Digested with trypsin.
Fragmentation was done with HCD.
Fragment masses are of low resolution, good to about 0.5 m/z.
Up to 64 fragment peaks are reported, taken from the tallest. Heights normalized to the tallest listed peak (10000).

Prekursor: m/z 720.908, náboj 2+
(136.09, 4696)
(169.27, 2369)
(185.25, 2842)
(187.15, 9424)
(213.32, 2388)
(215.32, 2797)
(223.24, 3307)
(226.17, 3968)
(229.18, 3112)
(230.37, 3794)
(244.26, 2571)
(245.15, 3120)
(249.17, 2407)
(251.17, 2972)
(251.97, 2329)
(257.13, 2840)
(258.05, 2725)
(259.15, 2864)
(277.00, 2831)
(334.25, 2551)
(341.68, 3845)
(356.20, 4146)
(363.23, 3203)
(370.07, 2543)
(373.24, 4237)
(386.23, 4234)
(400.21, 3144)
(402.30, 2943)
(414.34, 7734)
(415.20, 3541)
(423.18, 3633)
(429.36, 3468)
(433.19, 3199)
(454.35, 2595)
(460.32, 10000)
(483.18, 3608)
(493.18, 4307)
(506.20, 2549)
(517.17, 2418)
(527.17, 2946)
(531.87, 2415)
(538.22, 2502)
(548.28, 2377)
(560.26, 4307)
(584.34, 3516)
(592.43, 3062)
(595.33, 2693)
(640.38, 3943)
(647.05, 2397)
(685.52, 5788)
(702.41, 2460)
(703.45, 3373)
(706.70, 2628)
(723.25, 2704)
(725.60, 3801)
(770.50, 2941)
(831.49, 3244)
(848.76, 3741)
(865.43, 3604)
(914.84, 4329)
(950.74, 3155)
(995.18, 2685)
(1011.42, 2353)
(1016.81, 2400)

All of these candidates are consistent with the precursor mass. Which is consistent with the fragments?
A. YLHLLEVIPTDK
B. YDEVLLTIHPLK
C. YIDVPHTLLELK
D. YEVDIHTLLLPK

A
Matched b and y ions stand at 7 for A, 1 for B, 5 for C and 2 for D.

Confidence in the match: 0.98
Annotated peaks:
363.23 y3+
460.32 y4+
914.84 y8+
277.00 b2+
414.34 b3+
527.17 b4+
640.38 b5+
244.26 y2-H2O+
259.15 b2-H2O+
249.17 a2+
386.23 a3+